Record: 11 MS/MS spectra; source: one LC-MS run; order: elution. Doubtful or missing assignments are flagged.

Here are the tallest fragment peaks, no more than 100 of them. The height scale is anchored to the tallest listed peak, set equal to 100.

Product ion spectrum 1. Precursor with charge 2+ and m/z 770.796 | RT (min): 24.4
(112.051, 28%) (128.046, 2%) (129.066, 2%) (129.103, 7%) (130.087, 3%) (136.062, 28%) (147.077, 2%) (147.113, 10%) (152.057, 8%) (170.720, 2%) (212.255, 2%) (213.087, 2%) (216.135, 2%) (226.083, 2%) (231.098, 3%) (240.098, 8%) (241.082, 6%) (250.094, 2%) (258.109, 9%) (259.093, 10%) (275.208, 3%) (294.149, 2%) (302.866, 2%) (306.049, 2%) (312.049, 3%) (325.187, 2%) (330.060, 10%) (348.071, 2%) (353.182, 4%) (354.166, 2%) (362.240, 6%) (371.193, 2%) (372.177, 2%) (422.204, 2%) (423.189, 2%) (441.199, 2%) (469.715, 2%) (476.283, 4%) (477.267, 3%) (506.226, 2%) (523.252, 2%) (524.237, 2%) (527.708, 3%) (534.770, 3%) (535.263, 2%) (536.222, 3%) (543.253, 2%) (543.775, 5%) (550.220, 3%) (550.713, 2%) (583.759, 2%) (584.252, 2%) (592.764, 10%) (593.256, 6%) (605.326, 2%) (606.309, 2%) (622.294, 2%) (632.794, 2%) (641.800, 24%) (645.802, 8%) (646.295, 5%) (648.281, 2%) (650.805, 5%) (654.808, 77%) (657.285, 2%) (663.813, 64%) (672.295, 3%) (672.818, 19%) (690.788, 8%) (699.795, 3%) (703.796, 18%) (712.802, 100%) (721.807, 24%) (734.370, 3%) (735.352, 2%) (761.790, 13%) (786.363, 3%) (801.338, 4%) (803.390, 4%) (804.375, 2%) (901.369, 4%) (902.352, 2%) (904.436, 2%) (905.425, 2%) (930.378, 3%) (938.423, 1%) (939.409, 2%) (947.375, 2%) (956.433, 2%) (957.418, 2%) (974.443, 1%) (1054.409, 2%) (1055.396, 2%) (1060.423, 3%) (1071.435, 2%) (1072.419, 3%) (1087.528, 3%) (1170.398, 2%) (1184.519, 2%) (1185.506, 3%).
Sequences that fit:
  KNEGQDAT[+79.9663]M[+15.9949]YC[+57.0215]K, 0.30
  another sequence or form, 0.70
Assigned peaks:
147.11 y1 +K
672.30 b6
372.18 b7^2 +A
129.10 y1-H2O
130.09 y1-NH3
1071.44 y9-H3PO4
536.22 y9-H3PO4^2
721.81 parent-H3PO4^2
761.79 parent-H2O^2

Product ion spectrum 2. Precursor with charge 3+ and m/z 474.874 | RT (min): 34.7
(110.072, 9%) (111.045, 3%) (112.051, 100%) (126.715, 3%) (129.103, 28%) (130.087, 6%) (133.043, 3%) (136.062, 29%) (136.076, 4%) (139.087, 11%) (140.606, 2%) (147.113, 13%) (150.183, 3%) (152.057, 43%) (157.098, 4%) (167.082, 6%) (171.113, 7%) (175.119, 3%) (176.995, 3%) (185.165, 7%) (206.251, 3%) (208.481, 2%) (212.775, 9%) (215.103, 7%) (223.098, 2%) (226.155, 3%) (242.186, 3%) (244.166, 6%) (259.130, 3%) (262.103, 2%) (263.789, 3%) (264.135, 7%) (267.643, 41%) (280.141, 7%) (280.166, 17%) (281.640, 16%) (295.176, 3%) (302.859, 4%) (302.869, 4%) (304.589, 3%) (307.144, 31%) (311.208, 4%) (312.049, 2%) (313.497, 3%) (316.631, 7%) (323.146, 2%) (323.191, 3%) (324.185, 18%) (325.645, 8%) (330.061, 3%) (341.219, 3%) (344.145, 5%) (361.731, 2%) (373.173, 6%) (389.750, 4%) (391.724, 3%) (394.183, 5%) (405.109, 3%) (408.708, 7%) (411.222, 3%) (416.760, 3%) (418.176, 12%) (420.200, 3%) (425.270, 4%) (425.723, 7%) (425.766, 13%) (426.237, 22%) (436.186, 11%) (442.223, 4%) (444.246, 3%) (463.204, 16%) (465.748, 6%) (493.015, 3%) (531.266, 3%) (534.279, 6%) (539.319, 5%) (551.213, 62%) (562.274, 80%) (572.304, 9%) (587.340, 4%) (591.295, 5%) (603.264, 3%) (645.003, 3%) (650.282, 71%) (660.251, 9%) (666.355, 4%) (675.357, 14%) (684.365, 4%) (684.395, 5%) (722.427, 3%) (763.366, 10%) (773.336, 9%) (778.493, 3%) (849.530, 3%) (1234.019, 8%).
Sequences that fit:
  AAHNS[+79.9663]VIVDEC[+57.0215]K, 0.99
Elemental formula: C55H92N17O23PS | Monoisotopic mass: 1421.6010 Da | Intensity explained: 44% | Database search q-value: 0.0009 | Specificity: one end was not made by the enzyme
Assigned peaks:
147.11 y1 +K
307.14 y2 +C[+57.0215]
436.19 y3 +E
551.21 y4 +D
650.28 y5 +V
325.65 y5^2
763.37 y6 +I
280.14 b3 +AAH
394.18 b4 +N
660.25 b6 +S[+79.9663]V
773.34 b7 +I
129.10 y1-H2O
130.09 y1-NH3
418.18 y3-H2O
463.20 b5-H3PO4
562.27 b6-H3PO4
281.64 b6-H3PO4^2
675.36 b7-H3PO4
323.15 int AHN
344.15 int VDE
405.11 int DEC[+57.0215]
110.07 H immonium
133.04 C(cam) immonium

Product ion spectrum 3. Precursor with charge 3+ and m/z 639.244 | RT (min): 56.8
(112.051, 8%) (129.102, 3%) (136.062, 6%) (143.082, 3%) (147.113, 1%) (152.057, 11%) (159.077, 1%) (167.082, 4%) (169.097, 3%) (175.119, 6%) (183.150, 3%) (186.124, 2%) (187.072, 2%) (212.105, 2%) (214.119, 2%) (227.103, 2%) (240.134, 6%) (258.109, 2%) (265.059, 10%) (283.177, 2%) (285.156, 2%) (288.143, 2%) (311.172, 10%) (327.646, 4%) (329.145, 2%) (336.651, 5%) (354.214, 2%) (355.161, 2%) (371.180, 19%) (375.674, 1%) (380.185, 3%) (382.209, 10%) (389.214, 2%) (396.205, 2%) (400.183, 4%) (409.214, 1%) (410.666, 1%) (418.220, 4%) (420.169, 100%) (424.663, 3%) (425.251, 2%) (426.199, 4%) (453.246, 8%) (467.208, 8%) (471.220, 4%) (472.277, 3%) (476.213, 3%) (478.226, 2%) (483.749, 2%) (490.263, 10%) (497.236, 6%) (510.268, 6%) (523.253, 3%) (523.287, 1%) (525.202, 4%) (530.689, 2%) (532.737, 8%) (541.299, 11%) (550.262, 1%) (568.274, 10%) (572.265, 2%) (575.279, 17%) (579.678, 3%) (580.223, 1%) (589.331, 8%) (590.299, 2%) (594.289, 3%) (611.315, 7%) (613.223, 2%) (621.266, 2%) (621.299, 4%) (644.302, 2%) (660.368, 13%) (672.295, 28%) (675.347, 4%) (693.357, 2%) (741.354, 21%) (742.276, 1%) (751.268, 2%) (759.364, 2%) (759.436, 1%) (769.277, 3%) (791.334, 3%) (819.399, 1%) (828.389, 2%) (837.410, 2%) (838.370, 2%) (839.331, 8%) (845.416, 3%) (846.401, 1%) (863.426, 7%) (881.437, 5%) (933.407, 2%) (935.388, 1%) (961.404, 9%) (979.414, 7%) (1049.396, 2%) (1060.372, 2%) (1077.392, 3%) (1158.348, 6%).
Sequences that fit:
  TS[+79.9663]SKESS[+79.9663]PIPS[+79.9663]PTSDR, 0.25
  T[+79.9663]SSKESS[+79.9663]PIPS[+79.9663]PTSDR, 0.25
  TSS[+79.9663]KESS[+79.9663]PIPS[+79.9663]PTSDR, 0.20
  T[+79.9663]SSKES[+79.9663]SPIPS[+79.9663]PTSDR, 0.10
  another sequence or form, 0.20
Same sequence; the site is what is uncertain.
Assigned peaks (top candidate):
175.12 y1 +R
478.23 y4 +TSD
575.28 y5 +P
288.14 y5^2
742.28 y6 +S[+79.9663]
839.33 y7 +P
420.17 y7^2
613.22 b5
1077.39 b9
644.30 y6-H3PO4
741.35 y7-H3PO4
371.18 y7-H3PO4^2
935.39 y8-NH3
258.11 b3-H3PO4
769.28 b7-H3PO4
979.41 b9-H3PO4
1060.37 b9-NH3
530.69 b9-NH3^2
1049.40 a9

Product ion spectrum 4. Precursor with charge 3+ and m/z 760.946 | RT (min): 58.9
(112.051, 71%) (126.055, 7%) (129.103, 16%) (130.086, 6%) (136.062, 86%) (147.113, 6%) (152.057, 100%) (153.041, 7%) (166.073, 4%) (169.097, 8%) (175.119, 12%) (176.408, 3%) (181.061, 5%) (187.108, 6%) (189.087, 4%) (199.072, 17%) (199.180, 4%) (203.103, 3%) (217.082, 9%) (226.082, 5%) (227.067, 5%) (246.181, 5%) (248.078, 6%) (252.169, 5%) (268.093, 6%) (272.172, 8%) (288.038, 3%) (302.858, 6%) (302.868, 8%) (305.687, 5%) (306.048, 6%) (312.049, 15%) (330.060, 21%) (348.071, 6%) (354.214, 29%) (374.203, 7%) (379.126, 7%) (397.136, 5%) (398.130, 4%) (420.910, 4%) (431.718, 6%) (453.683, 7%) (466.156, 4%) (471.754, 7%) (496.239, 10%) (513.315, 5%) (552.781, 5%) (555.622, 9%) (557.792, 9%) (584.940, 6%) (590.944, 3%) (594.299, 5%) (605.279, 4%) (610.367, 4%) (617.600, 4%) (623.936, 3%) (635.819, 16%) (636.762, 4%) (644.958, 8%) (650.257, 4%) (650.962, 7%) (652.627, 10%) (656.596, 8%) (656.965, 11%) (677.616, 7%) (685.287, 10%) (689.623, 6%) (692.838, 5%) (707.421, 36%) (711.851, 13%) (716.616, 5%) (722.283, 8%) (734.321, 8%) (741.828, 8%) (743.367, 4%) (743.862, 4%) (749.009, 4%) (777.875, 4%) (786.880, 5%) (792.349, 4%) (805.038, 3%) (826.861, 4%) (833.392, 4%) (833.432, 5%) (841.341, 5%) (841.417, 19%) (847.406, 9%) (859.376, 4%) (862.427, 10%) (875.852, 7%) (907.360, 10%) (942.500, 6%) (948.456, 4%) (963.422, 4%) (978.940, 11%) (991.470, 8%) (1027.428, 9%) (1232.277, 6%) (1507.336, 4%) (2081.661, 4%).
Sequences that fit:
  ESSES[+79.9663]TNT[+79.9663]T[+79.9663]IEDEDTKVR, 0.75
  ESSES[+79.9663]T[+79.9663]NTT[+79.9663]IEDEDTKVR, 0.10
  another sequence or form, 0.15
Same sequence; the site is what is uncertain.
Assigned peaks (top candidate):
175.12 y1 +R
252.17 y4^2 +TKV
374.20 y6^2 +ED
862.43 y7 +D
431.72 y7^2
991.47 y8 +E
496.24 y8^2
552.78 y9^2 +I
841.34 y13^2
217.08 b2 +ES
594.30 y10-H3PO4^2
741.83 y12-H3PO4^2
792.35 y13-H3PO4^2
875.85 y14-H3PO4^2
199.07 b2-H2O
189.09 a2

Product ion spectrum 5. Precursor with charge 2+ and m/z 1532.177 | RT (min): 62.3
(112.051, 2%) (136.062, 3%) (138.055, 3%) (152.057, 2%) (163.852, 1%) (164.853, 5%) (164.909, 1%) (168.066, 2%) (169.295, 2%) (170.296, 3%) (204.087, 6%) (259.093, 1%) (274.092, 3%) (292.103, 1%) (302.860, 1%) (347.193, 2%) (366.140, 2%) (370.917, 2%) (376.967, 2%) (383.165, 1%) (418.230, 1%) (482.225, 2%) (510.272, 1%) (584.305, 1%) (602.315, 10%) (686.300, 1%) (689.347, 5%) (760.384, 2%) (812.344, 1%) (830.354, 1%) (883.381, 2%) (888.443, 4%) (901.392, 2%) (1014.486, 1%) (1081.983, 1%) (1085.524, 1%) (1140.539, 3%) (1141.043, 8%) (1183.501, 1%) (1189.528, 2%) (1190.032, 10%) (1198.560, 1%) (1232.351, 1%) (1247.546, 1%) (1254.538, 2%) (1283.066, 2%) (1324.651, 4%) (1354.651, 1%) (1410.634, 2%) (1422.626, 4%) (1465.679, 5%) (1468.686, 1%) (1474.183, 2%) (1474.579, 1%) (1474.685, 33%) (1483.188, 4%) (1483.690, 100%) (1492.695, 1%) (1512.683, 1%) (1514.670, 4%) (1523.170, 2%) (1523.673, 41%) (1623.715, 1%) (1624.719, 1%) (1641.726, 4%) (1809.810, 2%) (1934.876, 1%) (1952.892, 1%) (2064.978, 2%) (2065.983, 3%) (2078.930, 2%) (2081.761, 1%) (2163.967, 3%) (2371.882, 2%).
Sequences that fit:
  EELQAN[+0.9840]GSAPAADKEEPAAAGS[+79.9663]GAASPSAAEK, 0.90
Elemental formula: C122H196N35O55P | Monoisotopic mass: 3062.3354 Da | Intensity explained: 33%
Assigned peaks:
347.19 y3 +AEK
418.23 y4 +A
602.32 y6 +PS
689.35 y7 +S
760.38 y8 +A
888.44 y10 +GA
1183.50 y13 +AGS[+79.9663]
1254.54 y14 +A
1422.63 y16 +PA
1081.98 y23^2
1189.53 y26^2 +GSA
259.09 b2 +EE
686.30 b6
830.35 b8 +GS
901.39 b9 +A
1512.68 b15
1641.73 b16 +E
1809.81 b18 +PA
584.31 y6-H2O
1014.49 y12-H3PO4
1085.52 y13-H3PO4
1324.65 y16-H3PO4
2064.98 y23-H3PO4
482.23 b4-H2O
812.34 b8-H2O
883.38 b9-H2O
1623.72 b16-H2O
1934.88 b20-NH3
1483.19 parent-H3PO4^2
1523.17 parent-H2O^2
1523.67 parent-NH3^2
1624.72 b16-H2O+i
2065.98 y23-H3PO4+i

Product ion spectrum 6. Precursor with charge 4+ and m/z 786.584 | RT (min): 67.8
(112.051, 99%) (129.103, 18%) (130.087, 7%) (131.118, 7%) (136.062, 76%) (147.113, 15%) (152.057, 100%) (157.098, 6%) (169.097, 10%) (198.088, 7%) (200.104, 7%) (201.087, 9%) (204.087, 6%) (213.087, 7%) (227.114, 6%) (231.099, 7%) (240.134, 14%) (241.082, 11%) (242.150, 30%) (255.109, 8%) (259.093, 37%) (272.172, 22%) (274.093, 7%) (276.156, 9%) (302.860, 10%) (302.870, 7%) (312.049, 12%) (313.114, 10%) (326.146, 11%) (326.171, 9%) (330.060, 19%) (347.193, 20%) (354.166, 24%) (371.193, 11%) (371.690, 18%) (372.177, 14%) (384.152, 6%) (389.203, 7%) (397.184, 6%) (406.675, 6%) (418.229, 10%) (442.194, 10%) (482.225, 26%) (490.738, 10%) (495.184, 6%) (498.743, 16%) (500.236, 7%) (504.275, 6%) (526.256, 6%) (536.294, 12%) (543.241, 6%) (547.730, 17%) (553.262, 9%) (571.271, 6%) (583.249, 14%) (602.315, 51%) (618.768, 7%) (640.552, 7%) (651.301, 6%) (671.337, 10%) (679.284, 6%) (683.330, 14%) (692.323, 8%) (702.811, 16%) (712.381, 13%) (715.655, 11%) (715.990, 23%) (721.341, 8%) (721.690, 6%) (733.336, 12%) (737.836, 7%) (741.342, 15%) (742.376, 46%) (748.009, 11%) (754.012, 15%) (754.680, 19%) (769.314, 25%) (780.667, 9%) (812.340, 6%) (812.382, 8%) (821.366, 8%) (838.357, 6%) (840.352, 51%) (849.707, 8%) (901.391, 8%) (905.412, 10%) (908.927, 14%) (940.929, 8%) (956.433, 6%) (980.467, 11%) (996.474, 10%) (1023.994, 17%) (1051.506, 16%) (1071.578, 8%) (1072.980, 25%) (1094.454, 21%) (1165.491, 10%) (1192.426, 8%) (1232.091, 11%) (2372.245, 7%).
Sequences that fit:
  EELQAN[+0.9840]GSAPAADKEEPAAAGS[+79.9663]GAAS[+79.9663]PSAAEK, 0.90
Elemental formula: C122H197N35O58P2 | Monoisotopic mass: 3142.3017 Da | Intensity explained: 41%
Assigned peaks:
147.11 y1 +K
276.16 y2 +E
347.19 y3 +A
418.23 y4 +A
602.32 y6 +PS
769.31 y7 +S[+79.9663]
840.35 y8 +A
1192.43 y12
259.09 b2 +EE
372.18 b3 +L
500.24 b4 +Q
571.27 b5 +A
901.39 b9
692.32 b14^2
821.37 b16^2 +EE
905.41 b18^2 +PA
940.93 b19^2 +A
129.10 y1-H2O
130.09 y1-NH3
671.34 y7-H3PO4
742.38 y8-H3PO4
371.69 y8-H3PO4^2
1094.45 y12-H3PO4
547.73 y12-H3PO4^2
1165.49 y13-H3PO4
583.25 y13-H3PO4^2
618.77 y14-H3PO4^2
702.81 y16-H3PO4^2
1072.98 y23-H3PO4^2
241.08 b2-H2O
354.17 b3-H2O
482.23 b4-H2O
553.26 b5-H2O
812.34 b8-H2O
231.10 a2
200.10 int AAG
240.13 int APA
371.19 int ELQ

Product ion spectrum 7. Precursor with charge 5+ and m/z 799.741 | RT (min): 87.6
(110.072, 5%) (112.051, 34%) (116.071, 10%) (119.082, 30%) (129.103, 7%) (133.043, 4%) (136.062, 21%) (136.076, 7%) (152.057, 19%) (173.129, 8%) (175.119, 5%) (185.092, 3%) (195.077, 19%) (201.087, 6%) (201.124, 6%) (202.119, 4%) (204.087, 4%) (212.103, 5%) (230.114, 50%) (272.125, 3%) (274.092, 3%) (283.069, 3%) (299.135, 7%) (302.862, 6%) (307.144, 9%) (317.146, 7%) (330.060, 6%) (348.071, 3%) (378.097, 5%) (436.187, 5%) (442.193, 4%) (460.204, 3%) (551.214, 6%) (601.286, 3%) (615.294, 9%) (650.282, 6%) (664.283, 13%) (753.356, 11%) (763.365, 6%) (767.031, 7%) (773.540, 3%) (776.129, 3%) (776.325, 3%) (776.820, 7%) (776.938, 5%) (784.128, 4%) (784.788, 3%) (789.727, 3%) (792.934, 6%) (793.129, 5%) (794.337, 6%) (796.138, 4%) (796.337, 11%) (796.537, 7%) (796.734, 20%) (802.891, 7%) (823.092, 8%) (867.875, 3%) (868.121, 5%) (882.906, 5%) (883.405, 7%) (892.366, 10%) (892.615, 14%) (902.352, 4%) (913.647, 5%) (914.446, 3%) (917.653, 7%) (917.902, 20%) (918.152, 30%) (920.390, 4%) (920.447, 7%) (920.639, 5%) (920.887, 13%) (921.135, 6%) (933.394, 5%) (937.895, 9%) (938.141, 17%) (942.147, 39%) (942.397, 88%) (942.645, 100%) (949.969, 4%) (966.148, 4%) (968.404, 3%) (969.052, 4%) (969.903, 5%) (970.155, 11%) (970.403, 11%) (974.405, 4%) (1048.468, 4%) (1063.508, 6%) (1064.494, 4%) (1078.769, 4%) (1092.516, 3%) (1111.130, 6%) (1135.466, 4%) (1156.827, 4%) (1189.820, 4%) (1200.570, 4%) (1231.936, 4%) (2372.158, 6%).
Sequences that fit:
  TQSIY[+79.9663]DDMKNHRESN[+0.9840]SNQC[+57.0215]VYAAHNSVIVDEC[+57.0215]K selected as M+1, 0.25
  TQSIY[+79.9663]DDMKNHRESNSN[+0.9840]QC[+57.0215]VYAAHNSVIVDEC[+57.0215]K selected as M+1, 0.25
  TQSIY[+79.9663]DDMKN[+0.9840]HRESNSNQC[+57.0215]VYAAHNSVIVDEC[+57.0215]K selected as M+1, 0.25
  TQSIY[+79.9663]DDMKNHRESNSNQ[+0.9840]C[+57.0215]VYAAHNSVIVDEC[+57.0215]K selected as M+1, 0.05
  another sequence or form, 0.20
Assigned peaks (top candidate):
307.14 y2 +C[+57.0215]K
436.19 y3 +E
551.21 y4 +D
650.28 y5 +V
763.37 y6 +I
1063.51 y9 +NSV
1200.57 y10 +H
753.36 y13^2 +YAA
802.89 y14^2 +V
882.91 y15^2 +C[+57.0215]
230.11 b2 +TQ
317.15 b3 +S
129.10 y1-H2O
212.10 b2-H2O
299.14 b3-H2O
776.33 b12-H2O^2
776.82 b12-NH3^2
202.12 a2
796.14 parent-NH3^5
110.07 H immonium
133.04 C(cam) immonium
136.08 Y immonium
796.34 parent-NH3^5+i
796.54 parent-NH3^5+2i
796.73 parent-NH3^5+3i
883.41 y15^2+i

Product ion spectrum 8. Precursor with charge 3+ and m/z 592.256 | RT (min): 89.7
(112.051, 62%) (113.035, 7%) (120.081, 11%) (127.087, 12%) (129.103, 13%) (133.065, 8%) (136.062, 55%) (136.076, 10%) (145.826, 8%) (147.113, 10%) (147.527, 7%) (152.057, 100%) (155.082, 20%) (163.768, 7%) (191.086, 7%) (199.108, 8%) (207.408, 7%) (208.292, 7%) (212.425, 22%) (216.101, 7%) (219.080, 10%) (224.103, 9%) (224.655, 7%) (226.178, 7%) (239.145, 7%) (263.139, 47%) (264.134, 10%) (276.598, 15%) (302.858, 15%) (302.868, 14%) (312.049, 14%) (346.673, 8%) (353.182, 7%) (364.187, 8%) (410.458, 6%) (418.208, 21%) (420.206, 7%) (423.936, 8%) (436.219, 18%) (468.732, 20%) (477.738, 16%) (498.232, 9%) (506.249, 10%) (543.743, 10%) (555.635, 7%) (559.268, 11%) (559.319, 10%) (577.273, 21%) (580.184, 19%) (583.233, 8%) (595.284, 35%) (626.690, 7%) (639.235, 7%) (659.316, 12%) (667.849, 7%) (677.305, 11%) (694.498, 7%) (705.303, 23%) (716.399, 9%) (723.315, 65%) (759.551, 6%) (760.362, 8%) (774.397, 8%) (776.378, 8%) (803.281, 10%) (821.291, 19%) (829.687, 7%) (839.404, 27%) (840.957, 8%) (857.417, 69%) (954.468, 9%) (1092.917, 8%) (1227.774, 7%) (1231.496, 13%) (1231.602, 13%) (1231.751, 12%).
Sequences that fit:
  M[+15.9949]AS[+79.9663]PPPSGPPSATHTPF, 0.95
Elemental formula: C75H112N19O27PS | Monoisotopic mass: 1773.7433 Da | Intensity explained: 37% | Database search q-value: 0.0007 | Specificity: one end was not made by the enzyme
Assigned peaks:
263.14 y2 +PF
364.19 y3 +T
760.36 y7
857.42 y8 +P
954.47 y9 +P
477.74 y9^2
506.25 y10^2 +G
219.08 b2 +M[+15.9949]A
580.18 b5 +S[+79.9663]PP
821.29 b8 +PSG
839.40 y8-H2O
420.21 y8-H2O^2
468.73 y9-H2O^2
155.08 b2-CH4SO
723.32 b8-H3PO4
803.28 b8-H2O
191.09 a2
353.18 int PPSA
436.22 int PPPSG
595.28 int PSATHT
120.08 F immonium

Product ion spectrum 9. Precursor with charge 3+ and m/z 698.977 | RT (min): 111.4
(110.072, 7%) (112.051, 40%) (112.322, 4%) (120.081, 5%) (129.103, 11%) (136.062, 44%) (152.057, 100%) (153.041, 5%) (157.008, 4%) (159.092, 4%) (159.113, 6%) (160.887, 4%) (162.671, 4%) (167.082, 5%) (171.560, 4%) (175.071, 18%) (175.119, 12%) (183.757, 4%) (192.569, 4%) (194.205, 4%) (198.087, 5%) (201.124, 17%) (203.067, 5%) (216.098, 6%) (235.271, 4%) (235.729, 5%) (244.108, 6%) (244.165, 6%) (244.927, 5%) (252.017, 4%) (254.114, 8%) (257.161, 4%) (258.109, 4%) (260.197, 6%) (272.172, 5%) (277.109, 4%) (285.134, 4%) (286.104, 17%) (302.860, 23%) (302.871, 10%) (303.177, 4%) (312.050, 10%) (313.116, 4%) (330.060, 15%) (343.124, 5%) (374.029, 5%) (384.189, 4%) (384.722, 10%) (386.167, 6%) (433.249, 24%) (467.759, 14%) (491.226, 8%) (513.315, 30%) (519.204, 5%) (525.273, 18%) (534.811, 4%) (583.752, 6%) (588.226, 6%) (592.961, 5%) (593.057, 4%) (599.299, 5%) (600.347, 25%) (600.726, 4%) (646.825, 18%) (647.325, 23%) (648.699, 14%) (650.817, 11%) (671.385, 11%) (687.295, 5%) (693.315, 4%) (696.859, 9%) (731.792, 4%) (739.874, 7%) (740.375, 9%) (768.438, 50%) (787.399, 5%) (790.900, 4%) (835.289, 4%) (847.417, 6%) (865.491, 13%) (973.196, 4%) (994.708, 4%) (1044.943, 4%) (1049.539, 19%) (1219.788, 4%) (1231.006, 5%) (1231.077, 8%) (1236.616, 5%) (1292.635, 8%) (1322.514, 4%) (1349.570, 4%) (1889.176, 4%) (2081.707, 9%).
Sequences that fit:
  NSTGGTSVGWDS[+79.9663]PPASPLQR selected as M+1, 0.90
Elemental formula: C85H133N26O34P | Monoisotopic mass: 2092.9215 Da | Intensity explained: 38%
Assigned peaks:
175.12 y1 +R
303.18 y2 +Q
513.32 y4 +PL
257.16 y4^2
600.35 y5 +S
671.39 y6 +A
768.44 y7 +P
384.72 y7^2
865.49 y8 +P
433.25 y8^2
467.76 y9-H3PO4^2
1049.54 y10-H3PO4
525.27 y10-H3PO4^2
1292.64 y12-H3PO4
646.83 y12-H3PO4^2
739.87 y14-H3PO4^2
847.42 y17-H3PO4^2
286.10 b3-NH3
343.12 b4-NH3
588.23 b7-NH3
687.30 b8-NH3
198.09 int TGG-H2O
216.10 int TGG
159.09 W immonium
647.33 y12-H3PO4^2+i
740.38 y14-H3PO4^2+i

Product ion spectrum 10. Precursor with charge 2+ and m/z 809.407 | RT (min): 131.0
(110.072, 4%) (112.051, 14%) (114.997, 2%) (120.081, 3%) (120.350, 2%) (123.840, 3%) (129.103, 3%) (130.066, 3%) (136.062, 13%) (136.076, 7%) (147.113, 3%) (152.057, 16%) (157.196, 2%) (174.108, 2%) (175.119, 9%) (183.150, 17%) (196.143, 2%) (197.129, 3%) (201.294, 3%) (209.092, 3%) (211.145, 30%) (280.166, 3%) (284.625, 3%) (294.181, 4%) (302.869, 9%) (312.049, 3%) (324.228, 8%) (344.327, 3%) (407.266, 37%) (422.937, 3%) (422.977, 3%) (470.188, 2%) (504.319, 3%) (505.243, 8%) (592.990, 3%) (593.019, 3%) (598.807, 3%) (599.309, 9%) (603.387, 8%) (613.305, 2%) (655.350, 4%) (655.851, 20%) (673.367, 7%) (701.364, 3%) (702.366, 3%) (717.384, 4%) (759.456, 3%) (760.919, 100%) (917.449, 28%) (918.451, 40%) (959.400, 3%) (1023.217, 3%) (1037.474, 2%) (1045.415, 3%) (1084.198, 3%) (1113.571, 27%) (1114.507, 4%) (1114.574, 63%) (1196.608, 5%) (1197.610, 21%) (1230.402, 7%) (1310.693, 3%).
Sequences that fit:
  PLLT[+79.9663]PVPASENPFR, 0.90
Elemental formula: C71H113N18O23P | Monoisotopic mass: 1616.7964 Da | Intensity explained: 33% | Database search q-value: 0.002 | Specificity: one end was not made by the enzyme
Assigned peaks:
175.12 y1 +R
917.45 y8
1113.57 y10 +PV
211.15 b2 +PL
324.23 b3 +L
505.24 b4 +T[+79.9663]
701.36 b6 +PV
1196.61 y11-H3PO4
598.81 y11-H3PO4^2
655.35 y12-H3PO4^2
407.27 b4-H3PO4
504.32 b5-H3PO4
603.39 b6-H3PO4
183.15 a2
673.37 a6
294.18 int PVP
120.08 F immonium

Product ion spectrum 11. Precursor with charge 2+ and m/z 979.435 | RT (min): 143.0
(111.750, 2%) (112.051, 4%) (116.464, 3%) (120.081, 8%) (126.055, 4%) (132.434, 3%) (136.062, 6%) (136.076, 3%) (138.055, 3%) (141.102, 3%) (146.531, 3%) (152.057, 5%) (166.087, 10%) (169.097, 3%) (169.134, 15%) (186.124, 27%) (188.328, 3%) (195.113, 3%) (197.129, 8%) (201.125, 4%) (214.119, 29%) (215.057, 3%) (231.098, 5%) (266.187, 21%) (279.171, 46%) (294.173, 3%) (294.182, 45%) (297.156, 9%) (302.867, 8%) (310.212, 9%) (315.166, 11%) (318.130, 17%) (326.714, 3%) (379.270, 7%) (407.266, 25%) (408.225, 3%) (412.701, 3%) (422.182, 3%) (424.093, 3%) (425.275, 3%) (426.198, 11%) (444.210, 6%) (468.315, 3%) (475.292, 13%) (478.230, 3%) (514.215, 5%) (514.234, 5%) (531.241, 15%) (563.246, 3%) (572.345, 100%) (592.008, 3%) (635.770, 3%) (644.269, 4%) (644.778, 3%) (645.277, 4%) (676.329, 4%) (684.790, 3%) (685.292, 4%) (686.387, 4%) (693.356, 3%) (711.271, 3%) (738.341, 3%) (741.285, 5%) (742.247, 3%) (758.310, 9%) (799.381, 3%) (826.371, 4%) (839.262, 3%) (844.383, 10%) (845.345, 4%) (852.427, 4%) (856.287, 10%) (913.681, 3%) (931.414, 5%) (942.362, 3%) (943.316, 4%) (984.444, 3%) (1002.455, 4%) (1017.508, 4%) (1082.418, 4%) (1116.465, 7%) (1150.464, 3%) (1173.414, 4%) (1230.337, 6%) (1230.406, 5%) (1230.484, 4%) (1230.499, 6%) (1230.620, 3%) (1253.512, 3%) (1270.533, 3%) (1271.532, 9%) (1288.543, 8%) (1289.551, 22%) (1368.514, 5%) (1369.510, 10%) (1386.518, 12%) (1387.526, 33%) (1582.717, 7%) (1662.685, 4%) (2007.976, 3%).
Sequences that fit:
  NVTESPS[+79.9663]FSAGDNPPVLF, 0.95
Elemental formula: C84H125N20O32P | Monoisotopic mass: 1956.8506 Da | Intensity explained: 59% | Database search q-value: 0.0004 | Specificity: one end was not made by the enzyme
Assigned peaks:
166.09 y1 +F
279.17 y2 +L
475.29 y4 +PV
572.35 y5 +P
686.39 y6 +N
214.12 b2 +NV
315.17 b3 +T
444.21 b4 +E
531.24 b5 +S
942.36 b8 +PS[+79.9663]F
1386.52 b13
297.16 b3-H2O
426.20 b4-H2O
514.22 b5-NH3
844.38 b8-H3PO4
931.41 b9-H3PO4
1002.46 b10-H3PO4
1082.42 b10-H2O
1288.54 b13-H3PO4
1368.51 b13-H2O
1662.69 b16-NH3
186.12 a2
169.13 int PV-CO
195.11 int PP
197.13 int PV
201.13 int VT
231.10 int TE
294.18 int PPV
310.21 int PVL
318.13 int TES
407.27 int PPVL
408.23 int NPPV
120.08 F immonium

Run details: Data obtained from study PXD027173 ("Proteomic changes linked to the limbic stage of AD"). Material from Homo sapiens was analysed. Experimental condition: material: brain tissue, entorhinal cortex; clinical group: Alzheimer's disease (Braak stage III-IV); extract: Fe(III)-IMAC phosphopeptide enrichment. The peptides come from proteins digested with trypsin. Mass spectrometer Q Exactive HF, fragmentation HCD.